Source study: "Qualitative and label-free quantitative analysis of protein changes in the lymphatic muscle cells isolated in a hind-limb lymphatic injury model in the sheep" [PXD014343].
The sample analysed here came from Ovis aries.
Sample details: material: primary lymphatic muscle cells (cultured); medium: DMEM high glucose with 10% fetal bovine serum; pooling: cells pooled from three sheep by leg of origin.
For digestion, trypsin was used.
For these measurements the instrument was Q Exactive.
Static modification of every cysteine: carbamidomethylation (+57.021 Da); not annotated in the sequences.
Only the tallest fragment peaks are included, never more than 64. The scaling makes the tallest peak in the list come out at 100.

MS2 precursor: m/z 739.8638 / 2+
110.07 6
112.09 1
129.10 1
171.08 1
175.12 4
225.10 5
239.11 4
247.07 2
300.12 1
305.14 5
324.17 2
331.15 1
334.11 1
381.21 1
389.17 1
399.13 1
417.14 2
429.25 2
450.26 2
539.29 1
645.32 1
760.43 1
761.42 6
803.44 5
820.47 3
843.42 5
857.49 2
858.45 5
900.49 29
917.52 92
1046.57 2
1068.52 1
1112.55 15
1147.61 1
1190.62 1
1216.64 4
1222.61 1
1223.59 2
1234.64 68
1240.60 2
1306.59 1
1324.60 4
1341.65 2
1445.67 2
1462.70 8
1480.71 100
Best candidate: HTQPATPTPMQNR (90%)
Modified residues: none; Elemental formula: C61H99N21O20S; Monoisotopic mass: 1477.7096 Da; Precursor error: +2.3 ppm; Share of listed intensity explained: 11%; Bonds covered: 6 of 12
Identified fragments:
110.07 6 Imm-H
112.09 1 Imm-R-NH3
129.10 1 unassigned
171.08 1 unassigned
175.12 4 y(1)
225.10 5 unassigned
239.11 4 b(2)
247.07 2 unassigned
300.12 1 unassigned
305.14 5 unassigned
324.17 2 unassigned
331.15 1 unassigned
334.11 1 unassigned
381.21 1 unassigned
389.17 1 unassigned
399.13 1 unassigned
417.14 2 unassigned
429.25 2 unassigned
450.26 2 unassigned
539.29 1 unassigned
645.32 1 y(5)
760.43 1 unassigned
761.42 6 unassigned
803.44 5 unassigned
820.47 3 unassigned
843.42 5 y(7)
857.49 2 unassigned
858.45 5 unassigned
900.49 29 unassigned
917.52 92 unassigned
1046.57 2 unassigned
1068.52 1 unassigned
1112.55 15 y(10)
1147.61 1 unassigned
1190.62 1 unassigned
1216.64 4 unassigned
1222.61 1 y(11)-H2O
1223.59 2 y(11)-NH3
1234.64 68 unassigned
1240.60 2 y(11)
1306.59 1 unassigned
1324.60 4 unassigned
1341.65 2 y(12)
1445.67 2 unassigned
1462.70 8 unassigned
1480.71 100 unassigned